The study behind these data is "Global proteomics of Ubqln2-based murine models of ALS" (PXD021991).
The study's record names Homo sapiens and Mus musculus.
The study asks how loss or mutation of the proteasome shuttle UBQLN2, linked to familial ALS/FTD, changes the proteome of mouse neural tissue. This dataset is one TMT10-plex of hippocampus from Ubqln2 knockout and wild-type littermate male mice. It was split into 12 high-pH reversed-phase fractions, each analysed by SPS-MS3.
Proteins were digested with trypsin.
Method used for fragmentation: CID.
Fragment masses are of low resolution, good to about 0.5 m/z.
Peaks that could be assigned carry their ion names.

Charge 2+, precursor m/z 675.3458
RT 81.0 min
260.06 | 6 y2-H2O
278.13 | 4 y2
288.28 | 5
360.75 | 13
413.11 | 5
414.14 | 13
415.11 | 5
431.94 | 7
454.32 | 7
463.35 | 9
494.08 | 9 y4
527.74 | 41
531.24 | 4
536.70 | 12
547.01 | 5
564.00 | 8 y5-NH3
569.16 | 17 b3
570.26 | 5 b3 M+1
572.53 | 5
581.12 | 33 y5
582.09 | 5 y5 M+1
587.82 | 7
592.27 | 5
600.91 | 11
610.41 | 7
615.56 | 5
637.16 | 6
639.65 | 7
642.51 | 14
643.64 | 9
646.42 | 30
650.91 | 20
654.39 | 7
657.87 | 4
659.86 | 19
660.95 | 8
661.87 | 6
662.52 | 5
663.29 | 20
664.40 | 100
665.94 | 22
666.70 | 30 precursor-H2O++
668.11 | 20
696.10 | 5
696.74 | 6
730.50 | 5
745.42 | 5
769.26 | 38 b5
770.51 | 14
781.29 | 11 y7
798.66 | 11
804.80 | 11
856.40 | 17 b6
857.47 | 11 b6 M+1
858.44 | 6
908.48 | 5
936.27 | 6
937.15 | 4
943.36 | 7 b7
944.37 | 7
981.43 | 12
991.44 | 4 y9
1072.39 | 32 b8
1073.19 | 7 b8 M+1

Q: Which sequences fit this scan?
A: {"[+229.1629]-EPITVSSEQM": 0.98}

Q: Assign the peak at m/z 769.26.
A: The ion b5 accounts for m/z 769.26: the first 5 residues (EPITV), charge 1+.

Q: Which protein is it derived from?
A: Carbonic anhydrase 2 (Ca2, P00920, Mus musculus), residues 213 to 222.